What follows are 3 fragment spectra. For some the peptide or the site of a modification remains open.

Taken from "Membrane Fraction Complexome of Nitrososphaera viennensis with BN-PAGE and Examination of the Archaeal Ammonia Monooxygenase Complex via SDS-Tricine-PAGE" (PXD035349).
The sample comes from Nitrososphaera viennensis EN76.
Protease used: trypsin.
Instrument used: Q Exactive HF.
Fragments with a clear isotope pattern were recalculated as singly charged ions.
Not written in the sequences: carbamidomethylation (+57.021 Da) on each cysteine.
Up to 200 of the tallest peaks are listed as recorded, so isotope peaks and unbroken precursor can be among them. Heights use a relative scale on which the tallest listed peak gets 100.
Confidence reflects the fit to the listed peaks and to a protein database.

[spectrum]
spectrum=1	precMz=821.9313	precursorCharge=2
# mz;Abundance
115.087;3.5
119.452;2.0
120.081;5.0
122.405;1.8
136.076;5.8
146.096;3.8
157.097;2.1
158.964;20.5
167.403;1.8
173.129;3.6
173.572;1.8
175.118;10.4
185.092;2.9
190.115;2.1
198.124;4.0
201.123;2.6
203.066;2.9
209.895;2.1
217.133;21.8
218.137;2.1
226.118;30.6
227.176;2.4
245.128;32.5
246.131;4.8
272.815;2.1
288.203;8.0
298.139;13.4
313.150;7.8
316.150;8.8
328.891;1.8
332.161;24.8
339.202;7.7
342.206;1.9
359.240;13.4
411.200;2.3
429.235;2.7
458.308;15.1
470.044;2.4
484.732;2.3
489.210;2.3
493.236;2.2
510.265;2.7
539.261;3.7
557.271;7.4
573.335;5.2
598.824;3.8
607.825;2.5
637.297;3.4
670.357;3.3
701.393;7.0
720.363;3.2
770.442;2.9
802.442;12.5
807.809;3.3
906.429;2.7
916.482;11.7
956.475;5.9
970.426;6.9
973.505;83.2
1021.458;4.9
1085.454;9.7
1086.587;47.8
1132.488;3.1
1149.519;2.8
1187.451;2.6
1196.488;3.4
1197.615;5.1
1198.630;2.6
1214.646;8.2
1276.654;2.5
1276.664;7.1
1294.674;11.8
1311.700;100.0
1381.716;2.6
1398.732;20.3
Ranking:
1) (+26.02)-FASPQLGNTQDVALR, probable, 85%
Precursor mass error: +0.4 ppm
Explained intensity: 78%
Backbone bonds with an ion: 13 of 14
Neutral mass: 1641.848 Da
Peak annotations:
m/z 120.081: imm F
m/z 146.096: a1
m/z 157.097: internal SP-CO
m/z 175.118: y1
m/z 185.092: internal SP
m/z 198.124: internal PQ-CO
m/z 217.133: a2
m/z 218.137: a2 isotope
m/z 226.118: internal PQ
m/z 245.128: b2
m/z 246.131: b2 isotope
m/z 288.203: y2
m/z 313.150: internal SPQ
m/z 332.161: b3
m/z 339.202: internal PQL
m/z 359.240: y3
m/z 411.200: b4-H2O
m/z 458.308: y4
m/z 510.265: internal PQLGN
m/z 539.261: b5-H2O
m/z 557.271: b5
m/z 573.335: y5
m/z 598.824: y11-H2O²⁺
m/z 607.825: y11²⁺
m/z 670.357: b6
m/z 701.393: y6
m/z 802.442: y7
m/z 916.482: y8
m/z 956.475: y9-NH3
m/z 973.505: y9
m/z 1086.587: y10
m/z 1197.615: y11-NH3
m/z 1214.646: y11
m/z 1294.674: y12-NH3
m/z 1311.700: y12
m/z 1381.716: y13-NH3
m/z 1398.732: y13

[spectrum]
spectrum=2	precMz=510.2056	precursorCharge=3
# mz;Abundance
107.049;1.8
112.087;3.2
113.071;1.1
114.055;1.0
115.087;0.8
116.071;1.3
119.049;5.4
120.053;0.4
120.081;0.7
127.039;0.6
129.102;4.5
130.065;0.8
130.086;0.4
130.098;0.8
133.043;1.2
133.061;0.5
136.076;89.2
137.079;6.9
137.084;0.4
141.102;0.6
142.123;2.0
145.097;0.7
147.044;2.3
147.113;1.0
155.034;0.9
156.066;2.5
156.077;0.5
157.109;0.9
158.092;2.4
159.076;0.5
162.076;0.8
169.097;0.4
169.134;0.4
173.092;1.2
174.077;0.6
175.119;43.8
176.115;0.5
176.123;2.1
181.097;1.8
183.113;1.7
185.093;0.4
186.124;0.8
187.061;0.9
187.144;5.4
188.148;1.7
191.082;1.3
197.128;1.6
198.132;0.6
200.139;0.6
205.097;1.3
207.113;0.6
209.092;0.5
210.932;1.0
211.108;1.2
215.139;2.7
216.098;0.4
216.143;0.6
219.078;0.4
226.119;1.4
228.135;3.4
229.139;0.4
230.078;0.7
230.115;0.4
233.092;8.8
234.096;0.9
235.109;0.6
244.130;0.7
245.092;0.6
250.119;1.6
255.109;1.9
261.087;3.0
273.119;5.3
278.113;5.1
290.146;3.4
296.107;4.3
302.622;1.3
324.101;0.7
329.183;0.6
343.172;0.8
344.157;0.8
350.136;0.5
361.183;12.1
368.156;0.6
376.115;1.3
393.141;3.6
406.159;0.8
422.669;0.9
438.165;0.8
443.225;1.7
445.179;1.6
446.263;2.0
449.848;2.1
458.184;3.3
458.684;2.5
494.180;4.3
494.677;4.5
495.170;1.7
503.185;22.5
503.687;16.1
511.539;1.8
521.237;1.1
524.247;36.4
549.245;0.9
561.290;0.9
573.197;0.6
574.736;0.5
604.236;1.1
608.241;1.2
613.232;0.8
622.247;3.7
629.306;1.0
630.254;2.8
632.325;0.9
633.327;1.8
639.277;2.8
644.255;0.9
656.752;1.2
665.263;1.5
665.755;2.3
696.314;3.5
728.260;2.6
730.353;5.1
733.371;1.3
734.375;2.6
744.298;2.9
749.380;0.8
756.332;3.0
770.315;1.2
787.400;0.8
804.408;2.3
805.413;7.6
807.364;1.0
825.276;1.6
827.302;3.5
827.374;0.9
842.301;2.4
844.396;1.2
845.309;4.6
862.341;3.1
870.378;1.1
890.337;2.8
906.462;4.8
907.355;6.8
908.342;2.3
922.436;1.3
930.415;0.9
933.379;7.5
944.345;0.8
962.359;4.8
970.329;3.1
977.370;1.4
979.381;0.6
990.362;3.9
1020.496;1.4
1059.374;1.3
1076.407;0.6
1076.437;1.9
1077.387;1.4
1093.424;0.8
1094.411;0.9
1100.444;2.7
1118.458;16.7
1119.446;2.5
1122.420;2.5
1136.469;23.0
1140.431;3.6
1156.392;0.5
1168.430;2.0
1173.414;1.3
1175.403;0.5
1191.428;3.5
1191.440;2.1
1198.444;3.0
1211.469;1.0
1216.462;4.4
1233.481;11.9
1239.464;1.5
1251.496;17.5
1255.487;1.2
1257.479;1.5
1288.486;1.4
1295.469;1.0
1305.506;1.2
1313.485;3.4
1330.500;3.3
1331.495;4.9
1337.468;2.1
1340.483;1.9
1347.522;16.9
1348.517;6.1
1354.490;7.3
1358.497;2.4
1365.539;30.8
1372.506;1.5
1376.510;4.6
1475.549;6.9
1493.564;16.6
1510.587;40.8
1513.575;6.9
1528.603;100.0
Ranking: no confident match
Neutral mass: 1527.595 Da

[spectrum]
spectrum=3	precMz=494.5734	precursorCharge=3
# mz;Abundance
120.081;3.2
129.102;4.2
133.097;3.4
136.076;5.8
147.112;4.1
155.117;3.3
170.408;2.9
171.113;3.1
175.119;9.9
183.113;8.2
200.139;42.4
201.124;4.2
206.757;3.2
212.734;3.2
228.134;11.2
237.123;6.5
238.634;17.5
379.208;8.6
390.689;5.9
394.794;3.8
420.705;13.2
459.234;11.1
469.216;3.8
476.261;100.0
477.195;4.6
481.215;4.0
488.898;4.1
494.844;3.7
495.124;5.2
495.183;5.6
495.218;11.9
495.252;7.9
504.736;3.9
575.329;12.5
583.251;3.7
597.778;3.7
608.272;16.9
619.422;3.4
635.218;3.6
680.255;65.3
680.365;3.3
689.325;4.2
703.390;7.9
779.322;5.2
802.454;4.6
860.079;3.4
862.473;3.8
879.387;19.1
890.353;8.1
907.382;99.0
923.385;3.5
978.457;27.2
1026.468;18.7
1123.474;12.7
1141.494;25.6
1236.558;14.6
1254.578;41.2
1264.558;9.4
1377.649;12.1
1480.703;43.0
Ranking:
1) NLLDADVQVPGFR with a calcium ion in place of two protons (+37.947 Da); the site is not settled, probable, 90%
Neutral mass: 1480.698 Da
Peak annotations:
m/z 120.081: imm F
m/z 175.119: y1
m/z 200.139: a2
m/z 228.134: b2
m/z 238.634: y4²⁺
m/z 379.208: y3
m/z 459.234: y4-NH3
m/z 469.216: y8-H2O²⁺
m/z 476.261: y4
m/z 488.898: precursor-NH3³⁺
m/z 504.736: y9-H2O²⁺
m/z 575.329: y5
m/z 680.255: b6
m/z 703.390: y6
m/z 779.322: b7
m/z 802.454: y7
m/z 879.387: a8
m/z 890.353: b8-NH3
m/z 907.382: b8
m/z 1026.468: y9
m/z 1123.474: y10-H2O
m/z 1141.494: y10
m/z 1236.558: y11-H2O
m/z 1254.578: y11